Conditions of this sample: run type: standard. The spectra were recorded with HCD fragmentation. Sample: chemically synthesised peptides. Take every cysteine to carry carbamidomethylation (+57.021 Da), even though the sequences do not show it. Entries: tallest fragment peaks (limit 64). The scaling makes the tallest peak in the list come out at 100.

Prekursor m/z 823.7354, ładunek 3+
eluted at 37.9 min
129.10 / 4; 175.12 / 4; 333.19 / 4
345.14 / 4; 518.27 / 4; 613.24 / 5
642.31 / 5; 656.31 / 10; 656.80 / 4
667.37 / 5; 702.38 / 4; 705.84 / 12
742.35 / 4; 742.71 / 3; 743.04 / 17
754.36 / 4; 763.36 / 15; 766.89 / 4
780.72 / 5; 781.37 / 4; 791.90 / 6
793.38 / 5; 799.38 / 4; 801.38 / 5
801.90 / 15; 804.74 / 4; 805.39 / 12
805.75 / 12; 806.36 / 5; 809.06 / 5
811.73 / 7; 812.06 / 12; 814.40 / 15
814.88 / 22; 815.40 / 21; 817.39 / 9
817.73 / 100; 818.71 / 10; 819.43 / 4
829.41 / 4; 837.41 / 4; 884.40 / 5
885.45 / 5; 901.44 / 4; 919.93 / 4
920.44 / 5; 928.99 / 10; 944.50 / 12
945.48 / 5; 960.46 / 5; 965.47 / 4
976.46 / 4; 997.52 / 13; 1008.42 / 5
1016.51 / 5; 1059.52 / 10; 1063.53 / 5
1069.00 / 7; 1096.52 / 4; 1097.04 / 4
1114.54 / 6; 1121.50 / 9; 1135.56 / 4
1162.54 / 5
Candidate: ENTMHSLDRNIVDGGQALGQWK, 0.90
Modifications: none
Theoretical neutral mass: 2468.1867 Da
Mass error: -0.9 ppm
Bond coverage: 12 of 21
Precursor neutral mass: 2468.184 Da
Residues the ladder does not order: S6-I11, G14-Q16, G19-Q20, W21-K22
Fragment assignments: 333.19 = y2, 518.27 = y4, 944.50 = y9, 1059.52 = y10, 928.99 = y17^2, 997.52 = y18^2, 742.71 = y20^3, 780.72 = y21^3, 345.14 = b3, 613.24 = b5, 656.31 = b11^2, 705.84 = b12^2, 763.36 = b13^2, 884.40 = b16^2, 919.93 = b17^2, 976.46 = b18^2, 1069.00 = b20^2, 129.10 = y1-H2O, 754.36 = b13-H2O^2, 817.73 = precursor-H2O^3